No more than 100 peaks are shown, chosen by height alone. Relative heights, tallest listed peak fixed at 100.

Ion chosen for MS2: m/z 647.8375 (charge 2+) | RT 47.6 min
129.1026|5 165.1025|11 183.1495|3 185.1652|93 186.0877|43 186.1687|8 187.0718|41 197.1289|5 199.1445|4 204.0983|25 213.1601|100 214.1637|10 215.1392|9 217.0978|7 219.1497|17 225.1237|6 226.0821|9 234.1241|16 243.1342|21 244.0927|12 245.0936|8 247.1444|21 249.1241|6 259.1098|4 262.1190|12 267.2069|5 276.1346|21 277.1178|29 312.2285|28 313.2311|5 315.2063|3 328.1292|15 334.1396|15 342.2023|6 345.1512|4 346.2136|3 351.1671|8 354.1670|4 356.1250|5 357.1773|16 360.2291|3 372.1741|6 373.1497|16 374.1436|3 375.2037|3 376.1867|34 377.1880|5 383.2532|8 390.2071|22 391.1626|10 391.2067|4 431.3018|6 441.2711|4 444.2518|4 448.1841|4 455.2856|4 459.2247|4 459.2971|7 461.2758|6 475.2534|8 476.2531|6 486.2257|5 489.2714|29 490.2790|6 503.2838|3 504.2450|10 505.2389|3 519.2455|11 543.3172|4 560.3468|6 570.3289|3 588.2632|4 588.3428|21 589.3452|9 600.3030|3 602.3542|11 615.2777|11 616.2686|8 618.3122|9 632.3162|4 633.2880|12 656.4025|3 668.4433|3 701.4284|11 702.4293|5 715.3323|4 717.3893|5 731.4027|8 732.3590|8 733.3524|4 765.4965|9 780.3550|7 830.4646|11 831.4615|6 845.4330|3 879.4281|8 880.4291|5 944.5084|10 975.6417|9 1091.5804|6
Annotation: 204.0983 [y2], 351.1671 [y3], 213.1601 [b2], 312.2285 [b3], 459.2971 [b4], 588.3428 [b5], 701.4284 [b6], 830.4646 [b7], 944.5084 [b8], 1091.5804 [b9], 186.0877 [y2-H2O], 187.0718 [y2-NH3], 334.1396 [y3-NH3], 448.1841 [y4-NH3], 570.3289 [b5-H2O], 185.1652 [a2], 431.3018 [a4], 560.3468 [a5], 346.2136 [int. VVF], 354.1670 [int. ELE-H2O], 357.1773 [int. LEN], 372.1741 [int. ELE], 373.1497 [int. ENF-H2O], 376.1867 [int. VFE], 391.1626 [int. ENF], 475.2534 [int. VVFE], 489.2714 [int. VFEL], 504.2450 [int. LENF], 519.2455 [int. FELE], 186.1687 [a2 13C], 214.1637 [b2 13C], 313.2311 [b3 13C], 377.1880 [int. VFE 13C], 490.2790 [int. VFEL 13C], 589.3452 [b5 13C], 702.4293 [b6 13C], 831.4615 [b7 13C]
Likeliest peptide: LVVFELENFQG, confident
Modified residues: none | Bond coverage: 8 of 10 | Organism: Homo sapiens | Neutral mass: 1293.660 Da | Peptide ends: one end was not made by the enzyme

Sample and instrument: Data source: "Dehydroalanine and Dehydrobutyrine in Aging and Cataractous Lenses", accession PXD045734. organism=Homo sapiens. Sample details: material: lens fiber cells; extract: urea-insoluble fraction. Cleaved with trypsin. The instrument in this experiment was Q Exactive; ions were fragmented by HCD.